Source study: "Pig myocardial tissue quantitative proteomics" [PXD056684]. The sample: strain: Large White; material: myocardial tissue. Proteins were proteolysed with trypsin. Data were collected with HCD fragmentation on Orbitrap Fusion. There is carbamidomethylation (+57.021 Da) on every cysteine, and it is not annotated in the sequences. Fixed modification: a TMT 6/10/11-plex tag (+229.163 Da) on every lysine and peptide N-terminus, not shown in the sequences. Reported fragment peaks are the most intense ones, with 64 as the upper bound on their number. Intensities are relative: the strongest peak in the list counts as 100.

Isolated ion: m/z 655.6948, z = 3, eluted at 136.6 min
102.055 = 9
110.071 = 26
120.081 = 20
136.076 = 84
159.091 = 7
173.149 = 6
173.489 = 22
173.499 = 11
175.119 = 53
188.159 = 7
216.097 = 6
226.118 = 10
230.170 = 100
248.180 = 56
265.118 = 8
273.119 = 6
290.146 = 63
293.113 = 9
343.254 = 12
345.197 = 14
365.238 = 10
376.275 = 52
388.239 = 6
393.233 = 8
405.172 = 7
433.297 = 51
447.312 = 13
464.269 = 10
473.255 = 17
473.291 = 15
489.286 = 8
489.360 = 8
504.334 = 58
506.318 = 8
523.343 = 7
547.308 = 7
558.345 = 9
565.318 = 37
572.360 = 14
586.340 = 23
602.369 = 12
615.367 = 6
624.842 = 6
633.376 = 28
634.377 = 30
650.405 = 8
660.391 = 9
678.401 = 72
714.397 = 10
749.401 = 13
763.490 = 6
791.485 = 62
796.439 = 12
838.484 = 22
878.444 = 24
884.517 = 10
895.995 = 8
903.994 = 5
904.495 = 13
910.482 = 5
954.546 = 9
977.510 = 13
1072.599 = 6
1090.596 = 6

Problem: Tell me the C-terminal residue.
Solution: It is lysine (K).

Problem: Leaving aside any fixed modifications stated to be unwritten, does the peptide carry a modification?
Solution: No modifications to list.

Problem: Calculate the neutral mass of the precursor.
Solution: 1964.063 Da, the result of (m/z minus 1.00728) times 3.

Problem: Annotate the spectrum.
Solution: 376.275 (y1+), 433.297 (y2+), 504.334 (y3+), 633.376 (y4+), 796.439 (y5+), 910.482 (y6+), 393.233 (b1+), 464.269 (b2+), 565.318 (b3+), 678.401 (b4+), 791.485 (b5+), 954.546 (b6+), 615.367 (y4-H2O+), 547.308 (b3-H2O+), 660.391 (b4-H2O+), 365.238 (a1+), 650.405 (a4+), 763.490 (a5+), 216.097 (int(TN)), 265.118 (int(YT)), 293.113 (int(YE)), 102.055 (imm(E)), 136.076 (imm(Y)), 230.170 (whole tag)

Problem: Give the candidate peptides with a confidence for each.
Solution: {"YATLIYTNYEAGK": "very high, 99%"}
Probable second peptide in the scan: DAGIYEVILKDDR, 3+, precursor 655.71. Ions: 175.119 (y1+), 290.146 (y2+), 405.172 (y3+), 473.255 (b3+), 586.340 (b4+), 749.401 (b5+), 878.444 (b6+), 977.510 (b7+), 1090.596 (b8+)